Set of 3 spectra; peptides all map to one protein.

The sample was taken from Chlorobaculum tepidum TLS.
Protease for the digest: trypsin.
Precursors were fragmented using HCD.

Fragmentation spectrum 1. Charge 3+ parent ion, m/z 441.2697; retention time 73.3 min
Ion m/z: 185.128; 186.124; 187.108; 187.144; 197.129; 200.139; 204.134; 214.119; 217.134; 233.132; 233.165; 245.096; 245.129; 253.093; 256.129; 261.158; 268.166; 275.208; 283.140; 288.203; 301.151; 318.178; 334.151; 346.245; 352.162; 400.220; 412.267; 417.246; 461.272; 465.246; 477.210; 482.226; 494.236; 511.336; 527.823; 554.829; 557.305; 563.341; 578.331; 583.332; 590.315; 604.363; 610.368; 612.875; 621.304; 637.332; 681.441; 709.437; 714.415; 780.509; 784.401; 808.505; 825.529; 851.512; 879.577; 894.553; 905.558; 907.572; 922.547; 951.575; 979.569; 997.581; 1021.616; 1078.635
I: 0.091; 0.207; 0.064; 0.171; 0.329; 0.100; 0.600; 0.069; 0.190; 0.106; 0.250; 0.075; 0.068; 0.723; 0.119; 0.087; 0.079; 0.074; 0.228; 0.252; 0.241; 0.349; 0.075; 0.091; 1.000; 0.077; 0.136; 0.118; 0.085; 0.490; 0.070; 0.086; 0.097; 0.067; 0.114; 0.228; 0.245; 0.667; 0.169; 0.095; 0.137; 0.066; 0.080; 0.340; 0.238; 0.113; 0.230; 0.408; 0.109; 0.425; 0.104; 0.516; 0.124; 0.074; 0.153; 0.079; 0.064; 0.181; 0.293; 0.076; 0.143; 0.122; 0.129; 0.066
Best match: PVAAIRPTVVNGK
Conf.: 99%
Peaks accounted for:
y2-H2O 186.124
y2-NH3 187.108
b2 197.129
y2 204.134
b3 268.166
y3-NH3 301.151
y3 318.178
y4-NH3 400.220
int. AAIR 412.267
y4 417.246
y10++ 527.823
y11-NH3++ 554.829
y11++ 563.341
y12-NH3++ 604.363
y12++ 612.875
y7 714.415
b9 905.558

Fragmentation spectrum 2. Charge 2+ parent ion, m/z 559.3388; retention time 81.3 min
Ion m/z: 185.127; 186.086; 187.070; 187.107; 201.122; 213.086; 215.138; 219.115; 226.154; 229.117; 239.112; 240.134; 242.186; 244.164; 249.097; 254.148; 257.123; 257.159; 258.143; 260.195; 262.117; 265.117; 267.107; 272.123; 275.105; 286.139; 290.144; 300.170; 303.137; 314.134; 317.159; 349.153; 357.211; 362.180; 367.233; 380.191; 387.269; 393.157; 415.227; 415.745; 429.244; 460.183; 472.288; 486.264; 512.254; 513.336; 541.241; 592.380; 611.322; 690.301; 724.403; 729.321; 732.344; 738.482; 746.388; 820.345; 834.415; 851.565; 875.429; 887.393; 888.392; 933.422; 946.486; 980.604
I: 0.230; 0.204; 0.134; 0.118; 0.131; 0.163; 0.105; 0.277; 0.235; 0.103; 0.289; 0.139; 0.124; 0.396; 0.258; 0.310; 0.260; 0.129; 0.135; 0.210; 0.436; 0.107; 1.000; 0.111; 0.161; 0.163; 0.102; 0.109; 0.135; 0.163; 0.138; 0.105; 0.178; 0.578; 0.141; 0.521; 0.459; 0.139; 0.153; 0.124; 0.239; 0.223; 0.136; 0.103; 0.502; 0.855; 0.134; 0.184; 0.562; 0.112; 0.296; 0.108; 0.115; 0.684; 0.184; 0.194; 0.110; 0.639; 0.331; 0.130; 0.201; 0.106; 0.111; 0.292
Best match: HEIPKPGVLK
Conf.: 99%
Peaks accounted for:
a2 239.112
y2-H2O 242.186
b2-H2O 249.097
int. PGV 254.148
y2 260.195
b2 267.107
b3-H2O 362.180
int. PGVL 367.233
b3 380.191
y5 513.336
int. PKPGVL 592.380
y7 738.482
y8 851.565
y9 980.604

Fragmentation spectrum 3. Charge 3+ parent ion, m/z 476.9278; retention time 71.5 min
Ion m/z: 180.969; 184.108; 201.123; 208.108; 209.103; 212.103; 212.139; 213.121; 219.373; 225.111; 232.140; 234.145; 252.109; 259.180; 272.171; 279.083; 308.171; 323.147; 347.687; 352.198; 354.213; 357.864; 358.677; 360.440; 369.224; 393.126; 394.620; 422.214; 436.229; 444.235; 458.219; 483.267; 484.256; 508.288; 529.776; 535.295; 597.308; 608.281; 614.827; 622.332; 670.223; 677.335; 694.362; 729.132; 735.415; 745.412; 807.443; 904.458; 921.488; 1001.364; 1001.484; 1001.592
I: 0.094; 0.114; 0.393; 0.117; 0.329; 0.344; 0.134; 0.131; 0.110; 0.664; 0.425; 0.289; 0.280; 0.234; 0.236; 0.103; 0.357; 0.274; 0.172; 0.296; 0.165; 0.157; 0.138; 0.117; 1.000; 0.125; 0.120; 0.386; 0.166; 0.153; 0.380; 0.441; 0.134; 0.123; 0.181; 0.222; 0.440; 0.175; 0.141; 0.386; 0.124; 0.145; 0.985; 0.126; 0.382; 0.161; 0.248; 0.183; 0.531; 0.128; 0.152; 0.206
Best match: SLVAHNLPNNPPR
Conf.: 99%
Peaks accounted for:
int. PN-CO 184.108
b2 201.123
int. AH 209.103
int. PN 212.103
int. HN 252.109
y2 272.171
int. VAH 308.171
int. AHN 323.147
y6++ 347.687
y3-NH3 352.198
y3 369.224
int. VAHN 422.214
int. AHNL 436.229
y4 483.267
b5 508.288
y9++ 529.776
y5 597.308
y11++ 614.827
b6 622.332
y6-NH3 677.335
y6 694.362
b7 735.415
y7 807.443
y8-NH3 904.458
y8 921.488

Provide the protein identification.
Sulfite reductase, dissimilatory-type, beta subunit (dsrB-1, Q8KE39).

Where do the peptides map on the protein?
HEIPKPGVLK (36-45), PVAAIRPTVVNGK (215-227), SLVAHNLPNNPPR (279-291).

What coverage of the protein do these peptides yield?
36 of the 359 residues, or 10%.